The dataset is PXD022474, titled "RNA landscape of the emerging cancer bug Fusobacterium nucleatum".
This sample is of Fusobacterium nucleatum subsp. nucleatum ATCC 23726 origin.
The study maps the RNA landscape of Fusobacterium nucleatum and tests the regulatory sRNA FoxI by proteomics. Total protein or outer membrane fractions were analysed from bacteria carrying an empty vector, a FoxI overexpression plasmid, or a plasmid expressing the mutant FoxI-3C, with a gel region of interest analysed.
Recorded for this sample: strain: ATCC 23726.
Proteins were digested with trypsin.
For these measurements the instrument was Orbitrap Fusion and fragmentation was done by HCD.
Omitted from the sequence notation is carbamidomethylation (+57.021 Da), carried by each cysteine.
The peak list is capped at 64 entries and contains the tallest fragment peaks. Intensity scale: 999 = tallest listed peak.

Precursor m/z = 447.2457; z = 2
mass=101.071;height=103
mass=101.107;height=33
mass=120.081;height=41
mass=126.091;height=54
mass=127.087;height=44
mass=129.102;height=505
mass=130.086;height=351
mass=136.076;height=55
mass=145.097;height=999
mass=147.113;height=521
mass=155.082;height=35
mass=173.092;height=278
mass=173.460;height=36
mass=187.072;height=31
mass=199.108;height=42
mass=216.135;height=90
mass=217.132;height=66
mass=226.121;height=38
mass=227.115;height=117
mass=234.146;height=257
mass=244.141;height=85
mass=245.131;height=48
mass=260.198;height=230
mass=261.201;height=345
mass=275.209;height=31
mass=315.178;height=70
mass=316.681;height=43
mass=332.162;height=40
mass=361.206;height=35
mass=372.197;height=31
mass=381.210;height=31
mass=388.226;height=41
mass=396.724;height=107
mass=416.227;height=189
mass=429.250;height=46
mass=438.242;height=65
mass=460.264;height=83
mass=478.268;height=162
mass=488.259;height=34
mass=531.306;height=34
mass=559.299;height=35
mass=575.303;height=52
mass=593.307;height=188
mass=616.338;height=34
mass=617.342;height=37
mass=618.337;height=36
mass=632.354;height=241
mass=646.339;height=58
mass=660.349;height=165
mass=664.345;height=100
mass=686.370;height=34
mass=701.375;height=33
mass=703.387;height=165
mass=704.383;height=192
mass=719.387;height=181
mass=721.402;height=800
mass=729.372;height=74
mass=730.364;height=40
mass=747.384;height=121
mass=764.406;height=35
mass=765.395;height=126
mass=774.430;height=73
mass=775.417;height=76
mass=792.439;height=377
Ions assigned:
- 147.113: y1+ +K
- 234.146: y2+ +S
- 381.210: y3+ +F
- 478.268: y4+ +P
- 721.402: y6+ +SR
- 361.206: y6++
- 792.439: y7+ +A
- 396.724: y7++
- 173.092: b2+ +TA
- 416.227: b4+ +SR
- 660.349: b6+ +PF
- 747.384: b7+ +S
- 129.102: y1-H2O+
- 130.086: y1-NH3+
- 216.135: y2-H2O+
- 617.342: y5-NH3+
- 703.387: y6-H2O+
- 704.383: y6-NH3+
- 774.430: y7-H2O+
- 775.417: y7-NH3+
- 155.082: b2-H2O+
- 729.372: b7-H2O+
- 145.097: a2+
- 632.354: a6+
- 719.387: a7+
- 438.242: precursor-H2O++
- 244.141: SR internal
- 245.131: PF internal
- 315.178: ASR internal
- 332.162: PFS internal
- 101.107: immonium K
- 120.081: immonium F
Peptide call: TASRPFSK
Estimated confidence: 0.99
Mods: none; Mass error: +0.2 ppm; Explained intensity: 74%; Cleavages seen: 6 of 7; Precursor neutral mass: 892.477 Da; Residues whose order the peaks leave open: S3-R4